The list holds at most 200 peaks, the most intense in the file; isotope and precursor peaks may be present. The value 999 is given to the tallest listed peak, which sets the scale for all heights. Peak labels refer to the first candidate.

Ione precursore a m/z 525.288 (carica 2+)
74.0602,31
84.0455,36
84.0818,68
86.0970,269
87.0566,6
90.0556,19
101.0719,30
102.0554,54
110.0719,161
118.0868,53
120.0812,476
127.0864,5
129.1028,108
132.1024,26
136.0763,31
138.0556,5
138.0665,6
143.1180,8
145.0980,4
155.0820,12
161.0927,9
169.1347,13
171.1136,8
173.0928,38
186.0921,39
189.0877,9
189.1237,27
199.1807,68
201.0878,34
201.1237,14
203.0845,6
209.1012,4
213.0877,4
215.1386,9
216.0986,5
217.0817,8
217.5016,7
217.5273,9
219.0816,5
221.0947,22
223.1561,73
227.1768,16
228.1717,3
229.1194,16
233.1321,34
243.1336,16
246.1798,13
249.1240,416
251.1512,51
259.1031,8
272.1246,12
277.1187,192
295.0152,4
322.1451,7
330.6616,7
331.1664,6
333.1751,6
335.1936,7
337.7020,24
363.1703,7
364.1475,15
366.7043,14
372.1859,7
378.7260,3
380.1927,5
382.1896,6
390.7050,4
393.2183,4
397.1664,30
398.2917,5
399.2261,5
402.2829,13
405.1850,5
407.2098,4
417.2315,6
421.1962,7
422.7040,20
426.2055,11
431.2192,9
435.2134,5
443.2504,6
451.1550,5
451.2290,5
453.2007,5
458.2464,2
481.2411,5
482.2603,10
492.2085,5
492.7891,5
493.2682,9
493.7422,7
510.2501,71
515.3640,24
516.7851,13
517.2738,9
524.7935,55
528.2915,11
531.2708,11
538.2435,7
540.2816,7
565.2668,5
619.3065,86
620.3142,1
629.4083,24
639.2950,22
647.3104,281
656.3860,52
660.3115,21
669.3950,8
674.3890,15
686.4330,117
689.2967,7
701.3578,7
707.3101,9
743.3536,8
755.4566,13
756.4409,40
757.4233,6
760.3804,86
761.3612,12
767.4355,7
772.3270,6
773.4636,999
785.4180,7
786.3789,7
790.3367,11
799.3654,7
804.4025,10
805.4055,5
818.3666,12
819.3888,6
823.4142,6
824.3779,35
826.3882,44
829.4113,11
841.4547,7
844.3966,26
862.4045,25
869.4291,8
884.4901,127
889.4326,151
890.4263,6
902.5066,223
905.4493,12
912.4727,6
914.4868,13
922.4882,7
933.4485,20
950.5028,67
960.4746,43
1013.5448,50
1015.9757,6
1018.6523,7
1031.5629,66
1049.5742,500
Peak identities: 118.09 y1 +V | 246.18 y2 +K | 402.28 y3 +R | 515.36 y4 +L | 629.41 y5 +N | 686.43 y6 +G | 773.46 y7 +S | 902.51 y8 +E | 277.12 b2 +FE | 364.15 b3 +S | 804.40 b7 | 228.17 y2-18 | 755.46 y7-18 | 756.44 y7-17 | 378.73 y7-17(2+) | 884.49 y8-18 | 443.25 y8-17(2+) | 914.49 b8-18 | 249.12 a2 | 516.79 p-17(2+) | 1049.57 p | 189.09 int(ES-28) | 217.08 int(ES) | 259.10 int(SGN) | 372.19 int(SGNL) | 84.05 immonium E-18 | 84.08 immonium K-17 | 86.10 immonium L/I | 87.06 immonium N | 102.06 immonium E | 120.08 immonium F | 805.41 b7 13C
Proposed peptides:
#1 FESGNLRKV [very likely, 90%]
Modified residues: none
Backbone bonds with an ion: 8 of 8
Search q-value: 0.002
Source protein: Cytosolic carboxypeptidase 1 (AGTPBP1, Q9UPW5)
Position in protein: 716-724
Taxon: Homo sapiens
Neutral mass: 1048.561 Da

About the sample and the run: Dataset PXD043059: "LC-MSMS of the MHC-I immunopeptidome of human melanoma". The material is from Homo sapiens. Sample details: extract: MHC class I immunoprecipitated peptides. Digestion protocol: none (no protease). These spectra were measured on orbitrap.